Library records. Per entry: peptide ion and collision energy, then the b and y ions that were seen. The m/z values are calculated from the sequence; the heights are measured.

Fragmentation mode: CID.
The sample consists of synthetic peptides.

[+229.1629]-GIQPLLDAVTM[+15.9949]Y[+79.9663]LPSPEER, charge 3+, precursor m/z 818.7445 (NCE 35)
287.192	1	b1
304.162	2	y2
400.276	3	b2
414.217	1	y7(2+)
433.204	3	y3
528.334	16	b3
530.257	31	y4
609.249	6	y9(2+)
617.289	11	y5
625.387	4	b4
659.773	20	y10(2+)
709.307	5	y11(2+)
714.342	100	y6
738.471	15	b5
744.826	15	y12(2+)
802.339	32	y13(2+)
827.426	13	y7
851.555	14	b6
858.881	2	y14(2+)
915.423	2	y15(2+)
963.950	6	y16(2+)
966.582	11	b7
1037.619	15	b8
1070.455	13	y8
1084.521	4	y18(2+)
1136.688	50	b9
1217.491	5	y9
1237.735	13	b10
1318.538	8	y10
1740.885	1	b13

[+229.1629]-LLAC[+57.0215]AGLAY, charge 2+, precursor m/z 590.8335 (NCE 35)
253.118	50	y2
456.338	25	b2
527.375	25	b3
815.465	25	b6
928.549	100	b7
999.586	25	b8

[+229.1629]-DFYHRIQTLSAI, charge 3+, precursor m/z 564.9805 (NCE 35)
203.139	3	y2
290.171	2	y3
345.197	1	b1
474.748	2	b5(2+)
492.266	26	b2
504.303	1	y5
531.290	2	b6(2+)
595.319	9	b7(2+)
645.843	5	b8(2+)
674.872	1	y11(2+)
702.385	32	b9(2+)
745.901	45	b10(2+)
781.420	100	b11(2+)

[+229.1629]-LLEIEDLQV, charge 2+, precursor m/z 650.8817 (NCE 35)
246.145	24	y2
343.254	10	b1
456.338	10	b2
474.256	5	y4
585.381	19	b3
603.298	33	y5
698.465	33	b4
827.508	29	b5
942.535	100	b6
1055.619	100	b7

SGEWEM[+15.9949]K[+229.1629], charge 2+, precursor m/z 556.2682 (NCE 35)
274.103	13	b3
376.276	73	y1
419.720	82	y4(2+)
460.183	25	b4
484.241	11	y5(2+)
512.752	6	y6(2+)
523.311	100	y2
589.225	26	b5
652.354	86	y3
736.261	13	b6
838.433	15	y4

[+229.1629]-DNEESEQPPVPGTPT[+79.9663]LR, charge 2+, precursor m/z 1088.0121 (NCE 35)
345.197	5	b1
459.240	2	b2
469.217	3	y3
557.786	3	y10(2+)
566.270	4	y4
588.283	6	b3
667.317	1	y5
717.325	10	b4
724.339	11	y6
804.357	8	b5
821.392	48	y7
858.896	5	y15(2+)
915.917	10	y16(2+)
920.460	4	y8
933.400	19	b6
1017.513	27	y9
1061.458	96	b7
1114.566	27	y10
1158.511	5	b8
1242.624	1	y11
1255.564	3	b9
1354.632	100	b10
1371.667	1	y12
1451.685	1	b11
1458.699	4	y13
1508.707	2	b12
1609.754	8	b13
1830.827	2	y16

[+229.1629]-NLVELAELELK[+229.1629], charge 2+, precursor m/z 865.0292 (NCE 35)
344.213	45	b1
376.276	54	y1
430.768	6	y5(2+)
457.297	64	b2
489.360	71	y2
556.366	66	b3
618.402	45	y3
685.408	100	b4
731.486	68	y4
798.492	85	b5
860.529	2	y5
869.529	22	b6
931.566	73	y6
998.572	64	b7
1044.650	57	y7
1111.656	33	b8
1173.693	68	y8
1240.699	52	b9
1272.761	45	y9
1353.783	20	b10
1385.845	15	y10

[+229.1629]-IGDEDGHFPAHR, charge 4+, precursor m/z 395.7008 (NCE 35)
128.410	3	y3(3+)
156.593	6	y2(2+)
175.119	11	y1
209.784	2	y5(3+)
240.638	5	y4(2+)
255.470	12	y6(3+)
274.477	52	y7(3+)
312.178	21	y2
312.819	36	y8(3+)
314.172	14	y5(2+)
343.254	38	b1
355.834	11	y9(3+)
382.701	39	y6(2+)
383.215	21	y3
400.276	20	b2
411.212	42	y7(2+)
413.183	3	y11(3+)
468.725	100	y8(2+)
469.228	44	b11(3+)
477.230	8	b7(2+)
480.268	26	y4
515.303	98	b3
533.247	20	y9(2+)
550.764	17	b8(2+)
590.760	6	y10(2+)
619.271	5	y11(2+)
627.336	8	y5
634.809	3	b10(2+)
644.345	15	b4
759.372	8	b5

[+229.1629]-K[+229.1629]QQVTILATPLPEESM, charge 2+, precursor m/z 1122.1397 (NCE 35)
366.133	1	y3
587.428	4	b1
592.228	69	y5
670.937	22	b8(2+)
705.312	4	y6
715.487	3	b2
721.461	30	b9(2+)
769.987	2	b10(2+)
802.365	49	y7
826.529	18	b11(2+)
843.545	7	b3
875.056	1	b12(2+)
903.413	30	y8
939.577	4	b13(2+)
942.614	16	b4
974.450	6	y9
1004.098	8	b14(2+)
1043.661	16	b5
1047.614	7	b15(2+)
1087.534	8	y10
1156.745	39	b6
1200.618	1	y11
1269.829	49	b7
1301.666	1	y12
1340.867	64	b8
1441.914	100	b9
1652.051	43	b11

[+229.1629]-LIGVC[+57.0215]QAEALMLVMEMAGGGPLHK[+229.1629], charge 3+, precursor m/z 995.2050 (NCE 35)
313.713	4	y3(2+)
343.254	16	b1
376.276	53	y1
390.750	2	y5(2+)
419.261	4	y6(2+)
447.772	9	y7(2+)
456.338	13	b2
483.290	7	y8(2+)
513.360	31	b3
612.428	36	b4
613.332	13	y10(2+)
626.419	9	y3
678.852	7	y11(2+)
723.471	40	y4
728.386	9	y12(2+)
772.459	16	b5
780.493	29	y5
784.928	7	y13(2+)
837.514	40	y6
850.448	11	y14(2+)
894.536	98	y7
900.517	22	b6
906.990	7	y15(2+)
942.509	16	y16(2+)
965.573	64	y8
971.555	18	b7
1007.030	2	y17(2+)
1096.614	31	y9
1100.597	16	b8
1106.578	4	y19(2+)
1171.634	22	b9
1186.594	13	y20(2+)
1225.656	27	y10
1284.718	22	b10
1304.670	100	b23(2+)
1321.180	22	y23(2+)
1356.697	31	y11
1415.759	31	b11
1455.765	13	y12
1528.843	11	b12
1568.849	7	y13
1627.911	13	b13
1699.890	2	y14
1758.952	2	b14
1887.994	4	b15

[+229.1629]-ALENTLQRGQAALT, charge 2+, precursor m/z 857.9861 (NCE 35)
301.207	5	b1
414.291	6	b2
543.334	12	b3
560.304	1	y6
578.338	9	b8(2+)
606.849	3	b9(2+)
657.377	11	b4
670.878	23	b10(2+)
706.396	35	b11(2+)
707.886	6	y13(2+)
716.405	4	y7
741.915	100	b12(2+)
758.425	7	b5
798.457	99	b13(2+)
871.509	7	b6
957.548	4	y9
999.567	9	b7
1058.595	4	y10
1155.668	5	b8
1172.638	10	y11
1212.690	1	b9
1301.681	6	y12
1340.748	2	b10
1414.765	5	y13
1482.823	1	b12

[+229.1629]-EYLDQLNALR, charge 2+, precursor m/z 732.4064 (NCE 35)
288.203	5	y2
359.240	19	y3
473.283	3	y4
522.276	13	b2
553.304	3	y9(2+)
586.367	10	y5
635.360	53	b3
714.426	100	y6
750.387	74	b4
829.453	13	y7
878.446	16	b5
942.537	11	y8
991.530	10	b6
1105.600	24	y9
1176.610	10	b8
1289.694	10	b9

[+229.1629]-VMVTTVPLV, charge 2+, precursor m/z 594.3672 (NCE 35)
231.170	1	y2
328.223	67	y3
329.239	17	b1
427.292	1	y4
528.339	1	y5
660.395	1	b4
761.443	2	b5
859.496	2	y8
860.511	100	b6